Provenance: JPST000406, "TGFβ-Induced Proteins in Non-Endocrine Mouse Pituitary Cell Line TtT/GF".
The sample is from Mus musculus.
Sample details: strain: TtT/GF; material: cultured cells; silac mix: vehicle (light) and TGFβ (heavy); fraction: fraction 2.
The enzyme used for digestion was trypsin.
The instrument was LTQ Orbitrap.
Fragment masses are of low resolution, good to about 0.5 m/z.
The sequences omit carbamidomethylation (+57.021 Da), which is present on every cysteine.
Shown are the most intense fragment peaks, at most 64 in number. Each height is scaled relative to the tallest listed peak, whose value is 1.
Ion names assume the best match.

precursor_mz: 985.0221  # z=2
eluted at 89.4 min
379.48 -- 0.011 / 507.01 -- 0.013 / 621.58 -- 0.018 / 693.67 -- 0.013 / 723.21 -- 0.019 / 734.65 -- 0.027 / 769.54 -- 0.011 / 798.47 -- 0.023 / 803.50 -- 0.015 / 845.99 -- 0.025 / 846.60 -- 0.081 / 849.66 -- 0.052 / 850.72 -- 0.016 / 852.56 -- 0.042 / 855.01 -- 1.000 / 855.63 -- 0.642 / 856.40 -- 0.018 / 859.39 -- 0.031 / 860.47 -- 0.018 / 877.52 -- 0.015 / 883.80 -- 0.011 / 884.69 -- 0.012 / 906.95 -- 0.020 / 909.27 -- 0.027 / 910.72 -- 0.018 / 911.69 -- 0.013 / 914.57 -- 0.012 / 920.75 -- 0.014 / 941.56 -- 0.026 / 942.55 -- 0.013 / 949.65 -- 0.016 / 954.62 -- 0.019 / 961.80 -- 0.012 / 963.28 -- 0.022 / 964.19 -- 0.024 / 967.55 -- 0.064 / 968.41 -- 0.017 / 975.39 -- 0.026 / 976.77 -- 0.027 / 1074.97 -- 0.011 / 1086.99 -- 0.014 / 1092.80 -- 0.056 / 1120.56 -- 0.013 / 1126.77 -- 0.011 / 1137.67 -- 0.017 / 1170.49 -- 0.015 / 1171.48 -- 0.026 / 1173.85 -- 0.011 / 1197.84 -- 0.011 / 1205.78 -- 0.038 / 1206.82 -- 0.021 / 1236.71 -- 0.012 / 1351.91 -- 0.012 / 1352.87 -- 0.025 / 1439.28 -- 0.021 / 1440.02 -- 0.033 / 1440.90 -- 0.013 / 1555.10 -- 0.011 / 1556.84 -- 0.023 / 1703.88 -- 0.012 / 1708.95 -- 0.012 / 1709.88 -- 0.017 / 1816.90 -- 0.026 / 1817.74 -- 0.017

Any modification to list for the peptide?
Yes, the peptide has a heavy SILAC label on K17.

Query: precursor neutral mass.
Subtract 1.00728 from the m/z and multiply the result by 2: 1968.030 Da.

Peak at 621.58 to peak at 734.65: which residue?
It works out to 113.07, which fits leucine or isoleucine (L/I) (residue mass 113.08).

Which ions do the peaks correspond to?
  379.48 y3 +LIK[+6.0201]
  621.58 y5 +NQ
  734.65 y6 +L
  849.66 y7 +D
  1092.80 y9 +NE
  1205.78 y10 +L
  1352.87 y11 +F
  1440.02 y12 +S
  855.01 y15^2+ +PGD
  1816.90 b16
  845.99 y15-H2O^2+
  850.72 y7 M+1
  1206.82 y10 M+1
  1440.90 y12 M+1
  1817.74 b16 M+1

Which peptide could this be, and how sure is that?
FLPGDSFLNEDLNQLIK[+6.0201] (confidence 99%)

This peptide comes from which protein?
Nucleolar complex protein 3 homolog (Noc3l, Q8VI84), residues 760 to 776.

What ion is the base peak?
m/z 855.01: y15^2+, the last 15 residues (PGDSFLNEDLNQLIK), charge 2+.

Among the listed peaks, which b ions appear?
b16.